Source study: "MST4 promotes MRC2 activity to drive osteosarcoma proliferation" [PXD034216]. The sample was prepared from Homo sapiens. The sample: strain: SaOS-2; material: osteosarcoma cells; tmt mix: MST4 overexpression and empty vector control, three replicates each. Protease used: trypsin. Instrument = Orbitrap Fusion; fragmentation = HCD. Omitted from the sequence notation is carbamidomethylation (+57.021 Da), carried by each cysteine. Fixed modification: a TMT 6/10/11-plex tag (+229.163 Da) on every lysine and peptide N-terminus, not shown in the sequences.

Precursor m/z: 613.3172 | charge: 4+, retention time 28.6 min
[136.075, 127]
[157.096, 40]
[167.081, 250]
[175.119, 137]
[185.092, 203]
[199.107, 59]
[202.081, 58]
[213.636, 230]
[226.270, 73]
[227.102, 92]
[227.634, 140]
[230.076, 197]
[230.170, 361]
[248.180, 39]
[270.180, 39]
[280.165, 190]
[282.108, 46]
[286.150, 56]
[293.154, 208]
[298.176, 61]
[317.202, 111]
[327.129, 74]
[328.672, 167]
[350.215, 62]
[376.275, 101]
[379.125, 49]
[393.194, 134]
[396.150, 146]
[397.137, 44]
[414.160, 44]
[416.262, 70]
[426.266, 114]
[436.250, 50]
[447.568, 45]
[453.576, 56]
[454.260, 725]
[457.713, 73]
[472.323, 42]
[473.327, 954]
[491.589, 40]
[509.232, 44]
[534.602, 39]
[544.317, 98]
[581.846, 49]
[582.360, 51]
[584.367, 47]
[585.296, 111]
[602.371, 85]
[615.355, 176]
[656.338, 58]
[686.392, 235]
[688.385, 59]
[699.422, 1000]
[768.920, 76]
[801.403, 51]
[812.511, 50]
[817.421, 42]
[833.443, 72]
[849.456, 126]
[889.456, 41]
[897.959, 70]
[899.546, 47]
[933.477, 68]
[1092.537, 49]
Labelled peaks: 136.075 imm Y, 175.119 y1, 227.634 b2(2+), 230.170 tag ion, 286.150 y2-NH3, 293.154 b3(2+), 317.202 b1, 328.672 b4(2+), 393.194 b5(2+), 416.262 y3, 426.266 a2, 436.250 b2-H2O, 453.576 b8(3+), 454.260 b2, 457.713 b6(2+), 491.589 b9(3+), 534.602 b10(3+), 544.317 y4, 585.296 b3, 615.355 y5, 656.338 b4, 686.392 y6, 688.385 internal ESKN, 768.920 y11(2+), 801.403 b10(2+), 817.421 precursor(3+), 833.443 y12(2+), 849.456 y7, 897.959 y13(2+), 933.477 y14(2+), 1092.537 y9
Proposed peptides: {"SHMAEESKNEYAAQLQR": "99%"}
Modifications: only the fixed ones | Chemical formula: C98[13C]8H170N28[15N]2O34S | Monoisotopic mass: 2449.2426 Da | Mass error: -1.2 ppm | Intensity explained: 46% | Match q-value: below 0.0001